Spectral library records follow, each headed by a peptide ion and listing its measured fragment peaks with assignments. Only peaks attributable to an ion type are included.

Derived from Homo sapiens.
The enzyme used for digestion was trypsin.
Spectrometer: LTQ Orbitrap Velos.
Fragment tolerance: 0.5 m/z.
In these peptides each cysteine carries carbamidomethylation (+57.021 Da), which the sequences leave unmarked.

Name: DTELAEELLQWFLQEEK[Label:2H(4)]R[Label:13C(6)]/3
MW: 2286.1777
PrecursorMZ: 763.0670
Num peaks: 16
328.1 9 b3-H2O
346.1 5 b3
459.2 7 b4
460.2 1 b4 isotope
512.2 4 b5-H2O
530.2 8 b5
573.4 3 y8++
641.2 4 b6-H2O
693.7 11 y10++
750.6 19 y11++
815.0 30 y12++
879.5 100 y13++
915.4 53 y14++
971.5 79 y15++
1014.5 3 b9
1036.0 58 y16++
Estimated confidence: 0.99

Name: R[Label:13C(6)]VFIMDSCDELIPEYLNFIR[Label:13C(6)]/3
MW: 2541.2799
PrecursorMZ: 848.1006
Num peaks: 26
529.3 37 y8++
555.3 5 y4
556.3 2 y4 isotope
621.3 12 b10-H2O++
630.3 8 b10++
668.4 5 y5
677.8 11 b11-H2O++
686.8 41 b11++
734.4 9 b12-H2O++
743.4 65 b12++
938.0 5 b15++
960.5 3 y7
994.5 9 b16++
1040.4 4 y8-NH3
1051.6 5 b17++
1057.5 100 y8
1058.5 29 y8 isotope
1125.0 7 b18++
1170.4 4 y9
1171.6 2 y9 isotope
1181.7 9 b19++ or y19-H2O++
1259.5 3 b10
1372.5 10 b11
1373.4 4 b11 isotope
1485.5 20 b12
1486.5 10 b12 isotope
Estimated confidence: 0.99

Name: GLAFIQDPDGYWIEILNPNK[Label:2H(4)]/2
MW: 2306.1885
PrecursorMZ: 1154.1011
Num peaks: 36
362.1 9 y3
474.2 9 a5
476.2 12 y4
502.2 14 b5
589.3 10 y5
630.3 8 b6
702.4 11 y6
745.3 22 b7
746.3 10 b7 isotope
831.4 17 y7
903.5 10 y15++
944.5 12 y8
1033.6 19 y17++
1069.2 9 y18++
1130.5 25 y9
1131.6 16 y9 isotope
1177.4 10 b11
1350.6 15 y11
1351.6 12 y11 isotope
1476.5 12 b13
1477.5 12 b13 isotope
1562.6 100 y13
1563.6 73 y13 isotope
1605.5 8 b14
1677.6 47 y14
1678.6 35 y14 isotope
1718.6 11 b15
1719.6 9 b15 isotope
1788.6 12 y15-NH3
1789.6 9 y15-NH3 isotope
1805.6 30 y15
1806.6 25 y15 isotope
1831.6 16 b16
1832.6 15 b16 isotope
1945.6 19 b17
1946.7 20 b17 isotope
Estimated confidence: 0.99